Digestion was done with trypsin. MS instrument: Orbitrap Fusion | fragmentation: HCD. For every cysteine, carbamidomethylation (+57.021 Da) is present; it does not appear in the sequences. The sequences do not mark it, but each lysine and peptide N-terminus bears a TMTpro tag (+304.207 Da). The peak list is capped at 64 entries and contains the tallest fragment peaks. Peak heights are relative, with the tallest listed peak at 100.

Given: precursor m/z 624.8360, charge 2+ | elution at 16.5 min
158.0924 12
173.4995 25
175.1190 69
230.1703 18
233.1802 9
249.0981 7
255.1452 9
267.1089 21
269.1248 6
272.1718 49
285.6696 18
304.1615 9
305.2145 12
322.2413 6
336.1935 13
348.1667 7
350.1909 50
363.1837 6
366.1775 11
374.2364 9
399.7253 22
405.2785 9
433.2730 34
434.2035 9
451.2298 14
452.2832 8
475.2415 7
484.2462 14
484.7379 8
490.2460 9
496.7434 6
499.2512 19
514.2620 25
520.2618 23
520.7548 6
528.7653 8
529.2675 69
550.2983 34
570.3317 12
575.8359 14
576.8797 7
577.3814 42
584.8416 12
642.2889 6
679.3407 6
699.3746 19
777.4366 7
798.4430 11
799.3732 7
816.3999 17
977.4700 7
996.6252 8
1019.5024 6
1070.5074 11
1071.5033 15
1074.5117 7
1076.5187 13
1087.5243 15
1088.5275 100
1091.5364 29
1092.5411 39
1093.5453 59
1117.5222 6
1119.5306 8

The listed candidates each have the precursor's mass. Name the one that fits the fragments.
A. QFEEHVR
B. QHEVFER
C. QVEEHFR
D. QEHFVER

QHEVFER, choice B. Matched b and y ions per candidate: 3 for A, 11 for B, 3 for C and 6 for D.

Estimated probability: 99%
Matched peaks: 158.0924: y(1)-NH3, 175.1190: y(1), 304.1615: y(2), 305.2145: tag ion, 348.1667: int(HEV-H2O), 366.1775: int(HEV), 399.7253: b(4)^2, 405.2785: a(1), 433.2730: b(1), 434.2035: y(3)-NH3, 451.2298: y(3), 529.2675: b(6)-NH3^2, 550.2983: y(4), 570.3317: b(2), 679.3407: y(5), 699.3746: b(3), 798.4430: b(4), 799.3732: y(6)-NH3, 816.3999: y(6)